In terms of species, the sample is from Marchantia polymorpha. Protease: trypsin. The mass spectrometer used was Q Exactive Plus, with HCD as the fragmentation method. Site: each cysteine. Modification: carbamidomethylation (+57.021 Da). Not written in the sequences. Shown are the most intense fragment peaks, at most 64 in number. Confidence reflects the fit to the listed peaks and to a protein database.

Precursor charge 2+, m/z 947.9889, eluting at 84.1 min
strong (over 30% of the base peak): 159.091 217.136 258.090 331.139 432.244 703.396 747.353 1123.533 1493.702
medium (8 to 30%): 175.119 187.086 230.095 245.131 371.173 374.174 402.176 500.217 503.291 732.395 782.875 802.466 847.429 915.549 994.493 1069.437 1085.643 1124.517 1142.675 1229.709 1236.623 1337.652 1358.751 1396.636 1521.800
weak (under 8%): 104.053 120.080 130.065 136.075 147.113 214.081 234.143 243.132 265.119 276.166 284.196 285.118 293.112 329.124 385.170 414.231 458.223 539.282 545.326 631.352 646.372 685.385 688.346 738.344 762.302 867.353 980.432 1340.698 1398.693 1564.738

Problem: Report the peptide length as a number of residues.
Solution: The peptide is 18 residues long.

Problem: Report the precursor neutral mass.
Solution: 1893.963 Da; that is (m/z − 1.00728) times 2.

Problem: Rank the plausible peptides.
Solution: MLEYESGGILVGTLPTSK
Estimated probability: 0.90
Alternatives: -

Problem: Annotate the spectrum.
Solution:
m/z 147.113: y1 +K
m/z 234.143: y2 +S
m/z 432.244: y4 +PT
m/z 545.326: y5 +L
m/z 646.372: y6 +T
m/z 703.396: y7 +G
m/z 802.466: y8 +V
m/z 915.549: y9 +L
m/z 1085.643: y11 +GI
m/z 1142.675: y12 +G
m/z 1229.709: y13 +S
m/z 1358.751: y14 +E
m/z 1521.800: y15 +Y
m/z 245.131: b2 +ML
m/z 374.174: b3 +E
m/z 867.353: b8
m/z 980.432: b9 +I
m/z 414.231: y4-18
m/z 685.385: y7-18
m/z 217.136: a2
m/z 284.196: internal-GIL
m/z 104.053: imm. M
m/z 136.075: imm. Y
Probably co-isolated: SGWAPCIEFDTQGAVTR/2 at m/z 947.94, with y1 175.119, y2 276.166, b3 331.139, b4 402.176, y5 503.291, y6 631.352, y7 732.395, y8 847.429, y9 994.493, y10 1123.533, y11 1236.623, y13 1493.702, y14 1564.738